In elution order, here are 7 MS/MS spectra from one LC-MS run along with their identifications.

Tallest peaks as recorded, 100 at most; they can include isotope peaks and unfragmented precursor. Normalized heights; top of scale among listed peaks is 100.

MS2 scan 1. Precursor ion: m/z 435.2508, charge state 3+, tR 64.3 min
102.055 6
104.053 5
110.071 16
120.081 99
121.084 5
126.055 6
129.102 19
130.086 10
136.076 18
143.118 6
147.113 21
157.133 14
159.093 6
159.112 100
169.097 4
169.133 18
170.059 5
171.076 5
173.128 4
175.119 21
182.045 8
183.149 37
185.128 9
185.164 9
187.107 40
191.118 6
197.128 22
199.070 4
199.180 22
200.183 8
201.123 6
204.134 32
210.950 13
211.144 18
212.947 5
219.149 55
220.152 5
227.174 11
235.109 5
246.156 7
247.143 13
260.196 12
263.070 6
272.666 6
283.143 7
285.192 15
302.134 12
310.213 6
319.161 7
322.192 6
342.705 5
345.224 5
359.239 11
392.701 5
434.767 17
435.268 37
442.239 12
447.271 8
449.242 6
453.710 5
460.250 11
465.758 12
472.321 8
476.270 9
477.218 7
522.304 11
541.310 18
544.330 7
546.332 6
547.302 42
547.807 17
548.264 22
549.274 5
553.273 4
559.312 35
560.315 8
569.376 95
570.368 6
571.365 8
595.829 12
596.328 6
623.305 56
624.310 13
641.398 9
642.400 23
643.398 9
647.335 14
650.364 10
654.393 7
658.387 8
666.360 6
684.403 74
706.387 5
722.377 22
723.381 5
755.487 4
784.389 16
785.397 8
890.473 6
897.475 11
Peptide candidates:
  LPPVQPTPDLAR, 90%
Peak assignments:
- 175.119: y1
- 183.149: a2
- 211.144: b2
- 246.156: y2
- 359.239: y3
- 449.242: y8++
- 547.302: y10++
- 547.807: y10++ isotope
- 595.829: y11++
- 596.328: y11++ isotope
- 897.475: y8
Likely also present: SVDPLLAR, 2+, precursor 435.76. Ions: b2 187.107, b3 302.134, y4 472.321, y5 569.376, y6 684.403

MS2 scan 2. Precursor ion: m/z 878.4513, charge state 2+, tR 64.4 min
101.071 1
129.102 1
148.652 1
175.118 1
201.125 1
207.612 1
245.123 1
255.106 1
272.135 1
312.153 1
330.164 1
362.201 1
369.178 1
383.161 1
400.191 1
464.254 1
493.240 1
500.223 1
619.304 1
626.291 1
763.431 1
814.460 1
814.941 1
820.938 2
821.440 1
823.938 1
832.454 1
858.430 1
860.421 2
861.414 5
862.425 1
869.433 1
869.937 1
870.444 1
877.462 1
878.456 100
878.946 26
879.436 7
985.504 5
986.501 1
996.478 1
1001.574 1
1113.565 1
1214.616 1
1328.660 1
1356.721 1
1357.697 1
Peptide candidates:
  DRQPEEQIQLSAVSR, 99%
Peak assignments:
- 101.071: imm Q
- 175.118: y1
- 245.123: y2-NH3
- 255.106: b2-NH3
- 272.135: b2
- 383.161: b3-NH3
- 400.191: b3
- 619.304: b10++
- 626.291: b5
- 820.938: y14++
- 821.440: y14++ isotope
- 869.433: p-H2O++
- 869.937: p-H2O++ isotope
- 870.444: p-H2O++ 2nd isotope
- 878.456: p++
- 996.478: b8
- 1001.574: y9
- 1356.721: y12
Likely also present: VTEVNTQPTGDVLNNR, 2+, precursor 878.94. Ions: b2 201.125, b3 330.164, y9 985.504, y10 1113.565, y11 1214.616, y12 1328.660

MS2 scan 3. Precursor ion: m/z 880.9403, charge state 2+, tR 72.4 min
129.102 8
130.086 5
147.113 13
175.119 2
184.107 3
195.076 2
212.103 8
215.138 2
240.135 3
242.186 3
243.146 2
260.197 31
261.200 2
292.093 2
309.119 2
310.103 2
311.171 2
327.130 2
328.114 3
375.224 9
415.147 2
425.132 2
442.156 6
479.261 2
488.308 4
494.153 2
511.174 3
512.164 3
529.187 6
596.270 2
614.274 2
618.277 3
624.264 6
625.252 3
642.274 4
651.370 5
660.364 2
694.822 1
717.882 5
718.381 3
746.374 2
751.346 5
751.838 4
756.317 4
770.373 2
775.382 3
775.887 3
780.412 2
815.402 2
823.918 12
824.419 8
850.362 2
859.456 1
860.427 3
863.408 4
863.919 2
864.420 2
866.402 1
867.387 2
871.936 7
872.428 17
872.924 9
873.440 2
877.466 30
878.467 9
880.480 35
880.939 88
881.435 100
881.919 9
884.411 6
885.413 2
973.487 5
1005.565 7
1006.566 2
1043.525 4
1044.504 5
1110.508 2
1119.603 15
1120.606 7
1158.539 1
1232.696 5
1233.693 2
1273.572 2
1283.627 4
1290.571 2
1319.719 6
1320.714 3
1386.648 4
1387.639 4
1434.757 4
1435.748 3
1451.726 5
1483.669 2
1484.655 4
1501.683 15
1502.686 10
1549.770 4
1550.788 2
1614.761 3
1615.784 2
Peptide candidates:
  NPDDSINKPEYLDLK, 99%
Peak assignments:
- 129.102: y1-H2O
- 130.086: y1-NH3
- 147.113: y1
- 184.107: a2
- 195.076: b2-NH3
- 212.103: b2
- 242.186: y2-H2O
- 243.146: int. NK
- 260.197: y2
- 261.200: y2 isotope
- 309.119: b3-H2O
- 310.103: b3-NH3
- 327.130: b3
- 328.114: int. PDD
- 375.224: y3
- 415.147: int. PDDS
- 425.132: b4-NH3
- 442.156: b4
- 488.308: y4
- 511.174: b5-H2O
- 512.164: b5-NH3
- 529.187: b5
- 614.274: a6
- 618.277: int. PEYLD
- 624.264: b6-H2O
- 625.252: b6-NH3
- 642.274: b6
- 651.370: y5
- 660.364: y11++
- 717.882: y12++
- 718.381: y12++ isotope
- 751.346: b13++
- 756.317: b7
- 775.382: y13++
- 775.887: y13++ isotope
- 780.412: y6
- 815.402: y14-NH3++
- 823.918: y14++
- 824.419: y14++ isotope
- 859.456: y7-H2O
- 866.402: b8-H2O
- 867.387: b8-NH3
- 871.936: p-H2O++
- 872.428: p-NH3++
- 872.924: p-NH3++ isotope
- 877.466: y7
- 878.467: y7 isotope
- 880.939: p++
- 881.435: p++ isotope
- 884.411: b8
- 885.413: b8 isotope
- 1005.565: y8
- 1006.566: y8 isotope
- 1110.508: b10
- 1119.603: y9
- 1120.606: y9 isotope
- 1232.696: y10
- 1233.693: y10 isotope
- 1273.572: b11
- 1319.719: y11
- 1320.714: y11 isotope
- 1386.648: b12
- 1434.757: y12
- 1483.669: b13-H2O
- 1484.655: b13-NH3
- 1501.683: b13
- 1502.686: b13 isotope
- 1549.770: y13
- 1614.761: b14

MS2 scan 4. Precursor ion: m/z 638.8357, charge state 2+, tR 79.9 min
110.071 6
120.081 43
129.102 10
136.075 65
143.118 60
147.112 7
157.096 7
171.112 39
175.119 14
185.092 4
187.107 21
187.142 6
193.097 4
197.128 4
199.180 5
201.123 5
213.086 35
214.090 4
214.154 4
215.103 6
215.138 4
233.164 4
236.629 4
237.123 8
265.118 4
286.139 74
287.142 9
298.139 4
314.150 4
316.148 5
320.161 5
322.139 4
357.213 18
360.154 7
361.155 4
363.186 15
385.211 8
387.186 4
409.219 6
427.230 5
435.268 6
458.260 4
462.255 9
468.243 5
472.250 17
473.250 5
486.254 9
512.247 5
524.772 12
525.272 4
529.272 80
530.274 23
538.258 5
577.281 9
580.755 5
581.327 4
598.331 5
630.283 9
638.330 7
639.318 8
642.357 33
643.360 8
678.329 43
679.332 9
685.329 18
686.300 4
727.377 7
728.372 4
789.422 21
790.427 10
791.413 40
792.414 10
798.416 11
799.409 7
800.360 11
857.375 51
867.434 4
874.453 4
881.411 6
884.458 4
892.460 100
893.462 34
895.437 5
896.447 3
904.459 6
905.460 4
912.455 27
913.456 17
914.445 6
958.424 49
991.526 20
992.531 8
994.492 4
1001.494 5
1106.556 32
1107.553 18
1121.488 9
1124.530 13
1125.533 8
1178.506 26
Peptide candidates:
  GLDVTITDVSEK, 99%
Peak assignments:
- 129.102: y1-H2O
- 143.118: a2
- 147.112: y1
- 171.112: b2
- 286.139: b3
- 287.142: b3 isotope
- 298.139: int. DVT-H2O
- 316.148: int. DVT
- 357.213: a4
- 363.186: y3
- 385.211: b4
- 458.260: a5
- 462.255: y4
- 468.243: b5-H2O
- 486.254: b5
- 577.281: y5
- 581.327: b6-H2O
- 678.329: y6
- 679.332: y6 isotope
- 791.413: y7
- 792.414: y7 isotope
- 874.453: y8-H2O
- 892.460: y8
- 893.462: y8 isotope
- 991.526: y9
- 992.531: y9 isotope
- 1106.556: y10
- 1107.553: y10 isotope
Likely also present: LLAHYEANPDFIGPAER, 3+, precursor 638.32. Ions: y1 175.119, b4 435.268, y4 472.250, y5 529.272, b5 598.331, y6 642.357, b6 727.377, y7 789.422, b7 798.416, b8 912.455, b10 1124.530

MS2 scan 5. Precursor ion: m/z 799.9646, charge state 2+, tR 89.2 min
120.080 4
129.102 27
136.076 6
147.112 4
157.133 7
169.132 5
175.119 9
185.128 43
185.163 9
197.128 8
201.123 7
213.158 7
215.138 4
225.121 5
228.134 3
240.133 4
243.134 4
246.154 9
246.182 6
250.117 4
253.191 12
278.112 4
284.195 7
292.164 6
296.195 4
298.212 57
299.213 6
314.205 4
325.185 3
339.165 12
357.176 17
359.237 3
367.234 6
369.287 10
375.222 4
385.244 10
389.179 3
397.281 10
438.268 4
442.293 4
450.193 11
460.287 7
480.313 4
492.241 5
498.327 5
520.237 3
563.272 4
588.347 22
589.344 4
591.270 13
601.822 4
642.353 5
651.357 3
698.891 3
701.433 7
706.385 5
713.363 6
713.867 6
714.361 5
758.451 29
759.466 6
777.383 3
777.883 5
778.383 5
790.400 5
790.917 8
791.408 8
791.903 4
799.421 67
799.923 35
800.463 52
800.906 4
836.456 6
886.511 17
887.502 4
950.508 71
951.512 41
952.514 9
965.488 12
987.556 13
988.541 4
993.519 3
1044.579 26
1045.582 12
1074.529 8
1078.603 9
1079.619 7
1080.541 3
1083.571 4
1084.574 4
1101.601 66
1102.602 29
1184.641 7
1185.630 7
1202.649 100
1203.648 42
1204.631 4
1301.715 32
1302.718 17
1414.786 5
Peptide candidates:
  IAIVTGGTQGLGATIAR, 99%
Peak assignments:
- 157.133: a2
- 175.119: y1
- 185.128: b2
- 185.163: int. IV-CO
- 197.128: int. TI-H2O
- 201.123: int. VT
- 213.158: int. IV
- 215.138: int. TI
- 228.134: int. GLG
- 246.154: y2
- 284.195: int. AIV
- 296.195: int. IVT-H2O
- 298.212: b3
- 299.213: b3 isotope
- 314.205: int. IVT
- 359.237: y3
- 369.287: a4
- 385.244: int. AIVT
- 397.281: b4
- 460.287: y4
- 480.313: b5-H2O
- 498.327: b5
- 588.347: y6
- 601.822: y13++
- 642.353: y14-H2O++
- 651.357: y14++
- 698.891: y15-H2O++
- 701.433: y7
- 758.451: y8
- 886.511: y9
- 987.556: y10
- 1044.579: y11
- 1045.582: y11 isotope
- 1101.601: y12
- 1102.602: y12 isotope
- 1184.641: y13-H2O
- 1185.630: y13-NH3
- 1202.649: y13
- 1203.648: y13 isotope
- 1301.715: y14
- 1302.718: y14 isotope
- 1414.786: y15

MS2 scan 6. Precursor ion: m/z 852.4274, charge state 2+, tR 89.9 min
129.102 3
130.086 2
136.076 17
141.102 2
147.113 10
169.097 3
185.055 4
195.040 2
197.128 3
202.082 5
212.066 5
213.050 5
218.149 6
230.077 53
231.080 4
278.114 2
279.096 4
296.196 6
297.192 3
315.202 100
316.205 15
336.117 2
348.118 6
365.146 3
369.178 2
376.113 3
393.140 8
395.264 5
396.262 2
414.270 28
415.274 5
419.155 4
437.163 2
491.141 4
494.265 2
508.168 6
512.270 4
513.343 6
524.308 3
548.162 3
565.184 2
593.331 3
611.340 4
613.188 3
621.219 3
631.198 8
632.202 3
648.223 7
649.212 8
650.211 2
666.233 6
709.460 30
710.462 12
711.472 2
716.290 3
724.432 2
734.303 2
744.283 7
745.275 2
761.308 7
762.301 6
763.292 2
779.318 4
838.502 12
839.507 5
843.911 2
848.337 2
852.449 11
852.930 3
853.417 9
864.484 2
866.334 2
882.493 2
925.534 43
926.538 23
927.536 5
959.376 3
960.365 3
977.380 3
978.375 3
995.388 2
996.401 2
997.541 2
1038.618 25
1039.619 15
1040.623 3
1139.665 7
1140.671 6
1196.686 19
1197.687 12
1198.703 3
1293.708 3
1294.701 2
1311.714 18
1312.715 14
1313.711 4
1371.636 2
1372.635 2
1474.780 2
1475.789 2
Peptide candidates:
  DNYDGTLSEPVVVPAK, 99%
Peak assignments:
- 129.102: y1-H2O
- 130.086: y1-NH3
- 136.076: imm Y
- 141.102: int. PA-CO
- 147.113: y1
- 169.097: int. PA
- 197.128: int. PV
- 202.082: a2
- 212.066: b2-H2O
- 213.050: b2-NH3
- 218.149: y2
- 230.077: b2
- 231.080: b2 isotope
- 278.114: int. NY
- 279.096: int. YD
- 296.196: int. PVV
- 297.192: y3-H2O
- 315.202: y3
- 316.205: y3 isotope
- 336.117: int. YDG
- 365.146: a3
- 376.113: b3-NH3
- 393.140: b3
- 395.264: int. PVVV
- 396.262: y4-H2O
- 414.270: y4
- 415.274: y4 isotope
- 437.163: int. YDGT
- 491.141: b4-NH3
- 508.168: b4
- 513.343: y5
- 548.162: b5-NH3
- 565.184: b5
- 648.223: b6-H2O
- 649.212: b6-NH3
- 650.211: b6-NH3 isotope
- 666.233: b6
- 709.460: y7
- 710.462: y7 isotope
- 761.308: b7-H2O
- 779.318: b7
- 838.502: y8
- 839.507: y8 isotope
- 843.911: p-NH3++
- 848.337: b8-H2O
- 925.534: y9
- 926.538: y9 isotope
- 927.536: y9 2nd isotope
- 977.380: b9-H2O
- 978.375: b9-H2O isotope
- 995.388: b9
- 1038.618: y10
- 1039.619: y10 isotope
- 1040.623: y10 2nd isotope
- 1139.665: y11
- 1140.671: y11 isotope
- 1196.686: y12
- 1197.687: y12 isotope
- 1293.708: y13-H2O
- 1294.701: y13-H2O isotope
- 1311.714: y13
- 1312.715: y13 isotope
- 1313.711: y13 2nd isotope
- 1371.636: b13-H2O
- 1372.635: b13-NH3
- 1474.780: y14
- 1475.789: y14 isotope

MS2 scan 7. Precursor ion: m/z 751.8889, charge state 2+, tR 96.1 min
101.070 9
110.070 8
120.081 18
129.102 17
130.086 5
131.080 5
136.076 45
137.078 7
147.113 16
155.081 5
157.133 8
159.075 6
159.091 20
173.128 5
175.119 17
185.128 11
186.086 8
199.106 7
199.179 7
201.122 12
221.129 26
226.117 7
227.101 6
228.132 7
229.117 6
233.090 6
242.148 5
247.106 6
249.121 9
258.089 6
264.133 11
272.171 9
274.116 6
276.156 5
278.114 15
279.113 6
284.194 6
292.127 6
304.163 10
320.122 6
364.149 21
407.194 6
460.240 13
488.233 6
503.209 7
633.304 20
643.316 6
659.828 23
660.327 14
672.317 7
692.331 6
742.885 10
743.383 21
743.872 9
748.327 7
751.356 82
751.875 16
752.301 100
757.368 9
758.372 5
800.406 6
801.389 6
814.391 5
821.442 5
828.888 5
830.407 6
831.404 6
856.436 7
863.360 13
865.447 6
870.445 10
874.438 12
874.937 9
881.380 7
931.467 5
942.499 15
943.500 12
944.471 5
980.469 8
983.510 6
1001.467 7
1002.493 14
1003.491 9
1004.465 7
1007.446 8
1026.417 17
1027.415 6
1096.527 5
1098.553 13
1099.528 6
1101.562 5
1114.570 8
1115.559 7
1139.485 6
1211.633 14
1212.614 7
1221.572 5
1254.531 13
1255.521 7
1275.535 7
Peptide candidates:
  QYLDLLNHVMEK, 99%
Peak assignments:
- 101.070: a1
- 110.070: imm H
- 129.102: y1-H2O
- 130.086: y1-NH3
- 136.076: imm Y
- 137.078: imm Y isotope
- 147.113: y1
- 264.133: a2
- 274.116: b2-H2O
- 276.156: y2
- 292.127: b2
- 407.194: y3
- 503.209: b4-NH3
- 643.316: y5
- 742.885: p-H2O++
- 743.383: p-NH3++
- 757.368: y6
- 758.372: y6 isotope
- 870.445: y7
- 980.469: b8-NH3
- 983.510: y8
- 1098.553: y9
- 1211.633: y10

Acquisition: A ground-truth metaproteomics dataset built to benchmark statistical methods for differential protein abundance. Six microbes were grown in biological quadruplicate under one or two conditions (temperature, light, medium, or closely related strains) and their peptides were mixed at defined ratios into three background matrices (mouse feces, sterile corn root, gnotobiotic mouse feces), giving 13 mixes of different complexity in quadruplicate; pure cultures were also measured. Proteins were digested with trypsin. Setup: Orbitrap Exploris 480, HCD.